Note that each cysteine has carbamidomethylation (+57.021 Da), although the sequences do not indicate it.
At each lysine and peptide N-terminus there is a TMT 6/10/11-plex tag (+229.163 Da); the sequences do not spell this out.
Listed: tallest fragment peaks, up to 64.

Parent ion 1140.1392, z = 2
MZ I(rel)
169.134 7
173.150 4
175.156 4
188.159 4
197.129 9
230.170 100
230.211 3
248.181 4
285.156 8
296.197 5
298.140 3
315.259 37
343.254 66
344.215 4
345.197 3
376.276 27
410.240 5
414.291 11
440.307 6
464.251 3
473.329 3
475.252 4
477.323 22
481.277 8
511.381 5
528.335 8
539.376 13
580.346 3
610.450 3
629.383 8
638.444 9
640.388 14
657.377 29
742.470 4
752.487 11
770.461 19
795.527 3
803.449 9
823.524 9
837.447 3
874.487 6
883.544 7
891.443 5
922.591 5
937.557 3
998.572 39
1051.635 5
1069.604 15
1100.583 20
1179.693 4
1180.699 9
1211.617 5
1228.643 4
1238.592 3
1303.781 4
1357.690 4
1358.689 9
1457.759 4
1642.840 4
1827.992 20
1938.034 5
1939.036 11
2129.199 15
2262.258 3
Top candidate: LPVVNAVEQPEAYYTK
ID confidence: 99%
Chemical formula: C100[13C]8H169N21[15N]2O30
Calculated mass: 2278.2615 Da
Intensity explained: 59%
Source protein: Phosphopentomutase (deoB, P63925)
Order not fixed by the main ion series: P10-E11
Matched peaks: tag ion at 230.170, internal VNA at 285.156, internal PVV at 296.197, internal PEA at 298.140, a1 at 315.259, b1 at 343.254, y1 at 376.276, internal PVVN at 410.240, b2 at 440.307, y2 at 477.323, internal PVVNA at 481.277, a3 at 511.381, b3 at 539.376, internal PVVNAV at 580.346, a4 at 610.450, b4 at 638.444, y3 at 640.388, b5 at 752.487, a6 at 795.527, y4 at 803.449, b6 at 823.524, y5 at 874.487, b7 at 922.591, b8 at 1051.635, y7 at 1100.583, b9 at 1179.693, y8-NH3 at 1211.617, y8 at 1228.643, y9 at 1357.690

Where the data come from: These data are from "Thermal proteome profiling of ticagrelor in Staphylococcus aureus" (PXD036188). Material from Staphylococcus aureus was analysed. The protease here was trypsin. Measured on Q Exactive.